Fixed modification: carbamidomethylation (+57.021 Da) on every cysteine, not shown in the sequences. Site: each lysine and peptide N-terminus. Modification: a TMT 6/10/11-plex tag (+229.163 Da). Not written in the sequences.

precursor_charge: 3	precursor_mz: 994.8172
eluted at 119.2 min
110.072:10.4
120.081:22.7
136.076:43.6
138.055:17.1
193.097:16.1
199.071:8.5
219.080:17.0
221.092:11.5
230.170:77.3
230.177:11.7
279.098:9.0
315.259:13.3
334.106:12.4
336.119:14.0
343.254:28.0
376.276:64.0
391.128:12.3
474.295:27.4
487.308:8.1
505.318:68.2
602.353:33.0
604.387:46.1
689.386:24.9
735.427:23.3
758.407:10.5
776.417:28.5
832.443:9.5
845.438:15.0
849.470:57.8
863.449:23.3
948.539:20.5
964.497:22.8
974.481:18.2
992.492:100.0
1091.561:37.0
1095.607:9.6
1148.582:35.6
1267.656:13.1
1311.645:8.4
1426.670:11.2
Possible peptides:
1. IMQSSSEVGYDAM(+15.99)AGDFVNMVEK	secure
Modified residues: oxidation on M13 | Explained intensity: 95% | Cleavages seen: 19 of 22 | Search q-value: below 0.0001 | Protein: 60 kDa heat shock protein, mitochondrial (HSPD1, P10809) | Residues: 494-516 | Protein's organism: Homo sapiens | Neutral mass: 2981.430 Da | Residues the ladder does not order: A12-A14, G15-D16
Fragment matches: 992.49 [b7], 230.17 [tag ion], 505.32 [y2], 376.28 [y1], 849.47 [y5], 604.39 [y3], 136.08 [Imm-Y], 1091.56 [b8], 1148.58 [b9], 602.35 [b3], 776.42 [b5], 343.25 [b1], 474.30 [b2], 689.39 [b4], 735.43 [y4], 863.45 [b6], 964.50 [a7], 120.08 [Imm-F], 948.54 [y6], 974.48 [b7-18], 219.08 [int. AM(+15.99)], 193.10 [int. GY-28], 845.44 [b6-18], 336.12 [int. GYD], 315.26 [a1], 1267.66 [y9], 334.11 [int. DAM(+15.99)], 391.13 [int. M(+15.99)AGD], 221.09 [int. GY], 1426.67 [b11], 758.41 [b5-18], 1095.61 [y7], 832.44 [y5-17], 279.10 [int. YD], 1311.65 [b10], 487.31 [y2-18]

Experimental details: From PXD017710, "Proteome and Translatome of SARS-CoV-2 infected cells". Species of origin: Homo sapiens. Sample conditions: run type: fraction series; material: cells; fraction: 4. Protease: trypsin. Instrument and fragmentation method: Q Exactive HF, HCD.